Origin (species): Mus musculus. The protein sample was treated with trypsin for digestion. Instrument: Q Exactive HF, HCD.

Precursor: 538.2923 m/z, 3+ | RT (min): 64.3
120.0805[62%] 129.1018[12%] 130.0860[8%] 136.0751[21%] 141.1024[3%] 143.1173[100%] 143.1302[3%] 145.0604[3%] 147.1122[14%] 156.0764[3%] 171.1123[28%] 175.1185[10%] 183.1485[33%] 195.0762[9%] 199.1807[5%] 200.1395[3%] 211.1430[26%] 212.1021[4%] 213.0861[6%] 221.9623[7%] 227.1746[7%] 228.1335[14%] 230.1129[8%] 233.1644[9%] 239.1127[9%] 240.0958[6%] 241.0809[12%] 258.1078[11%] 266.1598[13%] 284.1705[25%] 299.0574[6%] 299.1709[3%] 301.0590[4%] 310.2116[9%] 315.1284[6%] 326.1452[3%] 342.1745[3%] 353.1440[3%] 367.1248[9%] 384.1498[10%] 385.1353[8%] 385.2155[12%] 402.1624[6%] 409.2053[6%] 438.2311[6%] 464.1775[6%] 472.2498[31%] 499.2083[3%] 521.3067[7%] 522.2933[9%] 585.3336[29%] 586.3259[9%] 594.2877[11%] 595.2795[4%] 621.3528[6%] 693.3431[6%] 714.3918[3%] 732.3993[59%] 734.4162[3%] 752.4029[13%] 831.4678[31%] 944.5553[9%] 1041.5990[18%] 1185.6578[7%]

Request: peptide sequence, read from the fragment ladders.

The neutral mass is 1611.855 Da for the 3+ precursor at m/z 538.2923.

Take water plus a proton (19.018) as the start and read the y series from the C-terminus:
y1 147.1122: +128.0944 = K
y2 284.1705: +137.0583 = H
y3 385.2155: +101.0450 = T
y4 472.2498: +87.0343 = S
y5 585.3336: +113.0838 = L/I
y6 732.3993: +147.0657 = F
y7 831.4678: +99.0685 = V
y8 944.5553: +113.0875 = L/I
y9 1041.5990: +97.0437 = P
y11 1185.6578: +144.0588 = maybe G + S; order not shown
Remainder from the last y ion to MH+: 427.20 = a stretch of undetermined residues

b-ion series, N-terminus onward, starting at 1.007 (a proton):
b2 171.1123: +170.1050 = maybe A + V, or G + L/I; order not shown
b3 299.1709: +128.0586 = Q

Given the precursor mass, the b ion at 299.1709 and the y ion at 1185.6578 break bonds that are 129.04 apart: E

Partial sequence: [gap 170.1050]QE[gap 144.0588]PLVFLSTHK. L stands for leucine or isoleucine, which have the same mass.

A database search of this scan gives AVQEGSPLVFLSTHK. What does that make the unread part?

The gap of 170.1050 is AV, calculated 170.106.
The gap of 144.0588 is GS, calculated 144.053.
Its calculated mass is 1611.862 Da, and the precursor gives 1611.855.

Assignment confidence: 99%
Ion assignments:
* 147.1122 = y1
* 284.1705 = y2
* 385.2155 = y3
* 472.2498 = y4
* 585.3336 = y5
* 732.3993 = y6
* 831.4678 = y7
* 944.5553 = y8
* 1041.5990 = y9
* 521.3067 = y9²⁺
* 1185.6578 = y11
* 171.1123 = b2
* 299.1709 = b3
* 129.1018 = y1-H2O
* 130.0860 = y1-NH3
* 266.1598 = y2-H2O
* 714.3918 = y6-H2O
* 143.1173 = a2
* 145.0604 = internal-GS
* 183.1485 = internal-PL-CO
* 200.1395 = internal-VQ-CO
* 211.1430 = internal-PL
* 228.1335 = internal-VQ
* 230.1129 = internal-QE-CO
* 239.1127 = internal-TH
* 240.0958 = internal-QE-H2O
* 258.1078 = internal-QE
* 310.2116 = internal-PLV
* 315.1284 = internal-QEG
* 326.1452 = internal-STH
* 402.1624 = internal-QEGS
* 120.0805 = imm F